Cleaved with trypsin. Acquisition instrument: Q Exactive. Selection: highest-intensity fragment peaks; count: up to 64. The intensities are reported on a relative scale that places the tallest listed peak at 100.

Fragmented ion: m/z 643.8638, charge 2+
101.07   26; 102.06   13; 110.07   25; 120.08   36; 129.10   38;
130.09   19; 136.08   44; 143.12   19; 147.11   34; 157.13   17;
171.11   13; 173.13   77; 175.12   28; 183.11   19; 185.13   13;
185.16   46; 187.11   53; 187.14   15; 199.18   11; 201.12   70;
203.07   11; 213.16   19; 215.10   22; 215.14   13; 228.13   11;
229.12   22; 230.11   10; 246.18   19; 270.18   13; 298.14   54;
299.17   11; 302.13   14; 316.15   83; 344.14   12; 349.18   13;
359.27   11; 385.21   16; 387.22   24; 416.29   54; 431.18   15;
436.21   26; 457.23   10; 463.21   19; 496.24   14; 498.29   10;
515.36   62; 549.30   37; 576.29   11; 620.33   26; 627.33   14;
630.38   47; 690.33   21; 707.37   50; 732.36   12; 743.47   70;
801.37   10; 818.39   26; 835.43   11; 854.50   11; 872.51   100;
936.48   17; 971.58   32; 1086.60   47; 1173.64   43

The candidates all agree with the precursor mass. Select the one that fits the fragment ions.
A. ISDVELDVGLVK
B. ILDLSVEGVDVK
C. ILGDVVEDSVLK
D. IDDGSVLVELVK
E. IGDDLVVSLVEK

Answer: A

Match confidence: 99%
Assignments: 872.51 y8 | 316.15 b3 | 173.13 a2 | 201.12 b2 | 743.47 y7 | 515.36 y5 | 416.29 y4 | 298.14 b3-H2O | 187.11 internal DV-CO | 630.38 y6 | 1086.60 y10 | 185.16 internal LV-CO | 1173.64 y11 | 129.10 y1-H2O | 147.11 y1 | 971.58 y9 | 215.10 internal DV | 229.12 internal VE | 143.12 internal GL-CO | 183.11 b2-H2O | 130.09 y1-NH3 | 246.18 y2 | 213.16 internal LV | 385.21 internal LDVG | 431.18 internal SDVE | 302.13 internal SDV | 171.11 internal GL | 270.18 internal VGL | 102.06 immonium E | 344.14 internal DVE | 854.50 y8-H2O | 203.07 internal SD | 359.27 y3 | 457.23 internal DVEL